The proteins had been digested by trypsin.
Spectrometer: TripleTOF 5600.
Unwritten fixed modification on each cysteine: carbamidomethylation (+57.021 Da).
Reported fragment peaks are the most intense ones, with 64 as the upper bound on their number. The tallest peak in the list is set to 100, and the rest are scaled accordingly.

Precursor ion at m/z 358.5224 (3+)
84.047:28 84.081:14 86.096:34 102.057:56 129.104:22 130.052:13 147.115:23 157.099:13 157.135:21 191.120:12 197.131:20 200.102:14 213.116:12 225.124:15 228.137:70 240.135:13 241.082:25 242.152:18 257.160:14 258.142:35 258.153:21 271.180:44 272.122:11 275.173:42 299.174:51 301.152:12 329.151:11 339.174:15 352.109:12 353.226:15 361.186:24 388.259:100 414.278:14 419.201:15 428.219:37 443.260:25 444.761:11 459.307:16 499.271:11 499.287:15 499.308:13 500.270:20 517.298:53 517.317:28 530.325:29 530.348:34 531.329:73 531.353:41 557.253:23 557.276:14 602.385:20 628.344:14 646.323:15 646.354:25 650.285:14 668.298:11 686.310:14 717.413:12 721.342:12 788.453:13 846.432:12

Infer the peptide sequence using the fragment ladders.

Precursor neutral mass is 1072.545 Da (m/z 358.5224, charge state 3+).

Stepping through the y ions from the C-terminus, beginning from water plus a proton (19.018):
y1 147.115: +128.097 = K
y2 275.173: +128.058 = Q
y3 388.259: +113.086 = L/I
y4 517.298: +129.039 = E
y5 646.354: +129.056 = E
y7 846.432: +200.078 = a gap (could be A + E, in either order)
Beyond the last y ion, up to the whole peptide (MH+): 227.12 = a gap (could be A + R, or L/I + N, or Q + V, in either order)

The b series goes from the N-terminus, and its starting value is a proton (1.007):
b? 157.099: +156.092 = a gap (could be R, or G + V, in either order)
b? 228.137: +71.038 = A
b? 299.174: +71.037 = A
b? 428.219: +129.045 = E
b? 557.253: +129.034 = E
b? 686.310: +129.057 = E
The gap from the last b ion to the whole peptide (MH+, less water) is 369.23, which corresponds to unidentified residues

Sequence with mass gaps: [gap 156.092]AAEEELQK. Leu and Ile weigh the same, so both are written L.

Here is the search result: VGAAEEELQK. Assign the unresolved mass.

156.092 Da is VG, whose residues add up to 156.090.
The whole peptide comes to 1072.540 Da, against 1072.545 measured.

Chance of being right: 99%
Fragment ions: y1+ = 147.115; y2+ = 275.173; y3+ = 388.259; y4+ = 517.298; y5+ = 646.354; y7+ = 846.432; b2+ = 157.099; b3+ = 228.137; b4+ = 299.174; b5+ = 428.219; b6+ = 557.253; b7+ = 686.310; y2-NH3+ = 258.142; y4-H2O+ = 499.287; y4-NH3+ = 500.270; y5-H2O+ = 628.344; b7-H2O+ = 668.298; a2+ = 129.104; a4+ = 271.180; int. LQ = 242.152; int. GAAE = 329.151; imm. E-H2O = 84.047; imm. K-NH3 = 84.081; imm. L/I = 86.096; imm. E = 102.057